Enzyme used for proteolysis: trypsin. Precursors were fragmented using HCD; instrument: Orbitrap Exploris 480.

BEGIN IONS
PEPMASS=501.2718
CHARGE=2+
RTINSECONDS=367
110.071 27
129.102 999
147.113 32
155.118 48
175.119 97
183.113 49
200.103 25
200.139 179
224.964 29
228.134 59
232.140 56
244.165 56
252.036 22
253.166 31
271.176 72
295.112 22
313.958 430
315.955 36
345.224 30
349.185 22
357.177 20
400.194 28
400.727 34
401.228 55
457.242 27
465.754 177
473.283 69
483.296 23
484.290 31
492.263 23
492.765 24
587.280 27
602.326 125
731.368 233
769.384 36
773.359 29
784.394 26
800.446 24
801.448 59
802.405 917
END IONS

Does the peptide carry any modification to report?
No, there is none to report.

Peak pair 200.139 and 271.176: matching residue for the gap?
Gap of 71.037 observed, consistent with residue mass 71.037 for alanine (A).

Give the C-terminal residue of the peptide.
That is arginine (R).

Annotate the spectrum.
175.119 -> y1, 345.224 -> y3, 473.283 -> y4, 602.326 -> y5, 731.368 -> y6, 802.405 -> y7, 465.754 -> y8++, 200.139 -> b2, 271.176 -> b3, 784.394 -> y7-H2O, 457.242 -> y8-NH3++, 183.113 -> b2-NH3, 253.166 -> b3-H2O, 492.263 -> p-H2O++, 492.765 -> p-H2O++ isotope

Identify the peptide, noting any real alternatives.
AKAEEQGLR 0.99

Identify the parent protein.
Ketol-acid reductoisomerase (NADP(+)) (ilvC, A0A2A2UH05, Streptomyces albidoflavus), residues 55 to 63.

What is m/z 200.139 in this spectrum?
m/z 200.139 corresponds to b2, i.e. the first 2 residues (AK), charge 1+.

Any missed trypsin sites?
Cleavage did not occur after K2; the total is 1.